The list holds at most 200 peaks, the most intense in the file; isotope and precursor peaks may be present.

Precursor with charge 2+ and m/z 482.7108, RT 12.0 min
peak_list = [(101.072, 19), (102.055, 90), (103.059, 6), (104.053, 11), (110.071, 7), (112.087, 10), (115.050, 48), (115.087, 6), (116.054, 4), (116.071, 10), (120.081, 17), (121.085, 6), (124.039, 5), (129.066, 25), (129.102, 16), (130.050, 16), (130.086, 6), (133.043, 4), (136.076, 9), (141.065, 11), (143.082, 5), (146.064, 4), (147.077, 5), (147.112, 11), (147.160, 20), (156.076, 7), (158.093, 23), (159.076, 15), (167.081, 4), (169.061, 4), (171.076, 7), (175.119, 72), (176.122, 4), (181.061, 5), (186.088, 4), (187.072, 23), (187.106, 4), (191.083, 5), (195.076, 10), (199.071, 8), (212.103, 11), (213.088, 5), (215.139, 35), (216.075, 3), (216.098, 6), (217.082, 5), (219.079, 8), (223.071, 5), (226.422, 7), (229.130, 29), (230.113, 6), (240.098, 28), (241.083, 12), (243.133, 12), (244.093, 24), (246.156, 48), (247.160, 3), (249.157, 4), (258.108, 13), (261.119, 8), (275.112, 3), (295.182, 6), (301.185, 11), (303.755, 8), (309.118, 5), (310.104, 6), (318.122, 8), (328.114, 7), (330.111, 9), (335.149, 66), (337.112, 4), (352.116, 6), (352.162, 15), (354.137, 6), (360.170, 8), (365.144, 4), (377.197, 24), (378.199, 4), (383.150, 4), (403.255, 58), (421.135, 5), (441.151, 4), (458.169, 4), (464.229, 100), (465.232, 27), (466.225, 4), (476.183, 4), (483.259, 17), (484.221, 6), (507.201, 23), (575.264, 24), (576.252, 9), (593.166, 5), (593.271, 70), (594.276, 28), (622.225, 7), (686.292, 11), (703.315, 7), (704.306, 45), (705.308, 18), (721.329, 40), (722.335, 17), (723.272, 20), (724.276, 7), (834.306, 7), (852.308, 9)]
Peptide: GGEQESMAR
ID confidence: near certain, 99%
Elemental formula: C36H61N13O16S
Error: -1.0 ppm
Explained intensity: 59%
Backbone bonds with an ion: 7 of 8
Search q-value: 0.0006
From protein: Signal recognition particle 54 kDa protein (Srp54k, Q8T3P8)
Residues: 363-371
Order not fixed by the main ion series: none
Fragment ions: 101.072 imm Q; 102.055 imm E; 103.059 imm E iso1; 104.053 imm M; 112.087 imm R-NH3; 115.050 b2; 116.054 b2 iso1; 158.093 y1-NH3; 159.076 internal-GE-CO; 169.061 internal-GE-H2O; 175.119 y1; 176.122 y1 iso1; 187.072 internal-GE; 191.083 internal-SM-CO; 199.071 internal-ES-H2O; 216.098 a3; 217.082 internal-ES; 219.079 internal-SM; 229.130 y2-NH3; 230.113 internal-EQ-CO; 240.098 internal-EQ-H2O; 244.093 b3; 246.156 y2; 247.160 y2 iso1; 258.108 internal-EQ; 352.162 y6-H2O++; 354.137 b4-H2O; 360.170 y3-NH3; 377.197 y3; 378.199 y3 iso1; 464.229 y4; 465.232 y4 iso1; 476.183 internal-QESM; 575.264 y5-H2O; 593.271 y5; 594.276 y5 iso1; 703.315 y6-H2O; 704.306 y6-NH3; 705.308 y6-NH3 iso1; 721.329 y6; 722.335 y6 iso1

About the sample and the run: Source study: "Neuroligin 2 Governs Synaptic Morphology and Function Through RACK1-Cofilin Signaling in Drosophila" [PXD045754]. organism=Drosophila melanogaster. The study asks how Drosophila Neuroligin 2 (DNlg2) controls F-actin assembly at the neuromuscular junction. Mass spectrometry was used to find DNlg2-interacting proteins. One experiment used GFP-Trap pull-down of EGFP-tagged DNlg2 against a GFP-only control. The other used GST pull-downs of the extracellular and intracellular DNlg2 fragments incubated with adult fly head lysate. Sample details: extract: affinity pull-down. Peptides were produced with trypsin as the protease. Instrument: Q Exactive; fragmentation: HCD.